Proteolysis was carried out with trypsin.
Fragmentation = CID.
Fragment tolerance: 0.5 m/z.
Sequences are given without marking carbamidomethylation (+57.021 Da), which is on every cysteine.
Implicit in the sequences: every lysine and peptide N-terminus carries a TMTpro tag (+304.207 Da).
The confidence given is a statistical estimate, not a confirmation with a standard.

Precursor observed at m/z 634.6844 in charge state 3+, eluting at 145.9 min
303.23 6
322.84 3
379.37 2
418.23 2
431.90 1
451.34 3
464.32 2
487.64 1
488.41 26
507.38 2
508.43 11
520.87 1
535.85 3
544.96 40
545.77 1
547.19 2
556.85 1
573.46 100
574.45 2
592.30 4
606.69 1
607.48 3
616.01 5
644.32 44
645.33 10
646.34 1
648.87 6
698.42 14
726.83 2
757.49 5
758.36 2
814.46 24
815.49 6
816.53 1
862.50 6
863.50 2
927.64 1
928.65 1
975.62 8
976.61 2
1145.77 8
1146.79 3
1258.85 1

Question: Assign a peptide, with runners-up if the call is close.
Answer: EIWELIGIPEDQR
Estimated confidence: 0.99

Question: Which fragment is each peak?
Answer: y2 (303.23) | y5 2+ (322.84) | y6 2+ (379.37) | y3 (418.23) | b5 2+ (488.41) | b6-H2O 2+ (535.85) | b6 2+ (544.96) | y4 (547.19) | b7 2+ (573.46) | y5 (644.32) | y5 M+1 (645.33) | y6 (757.49) | y6 M+1 (758.36) | y7 (814.46) | y7 M+1 (815.49) | b4 (862.50) | b4 M+1 (863.50) | b5 (975.62) | b5 M+1 (976.61) | b7 (1145.77) | b7 M+1 (1146.79) | b8 (1258.85)

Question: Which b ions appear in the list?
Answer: b4, b5, b6, b7 and b8.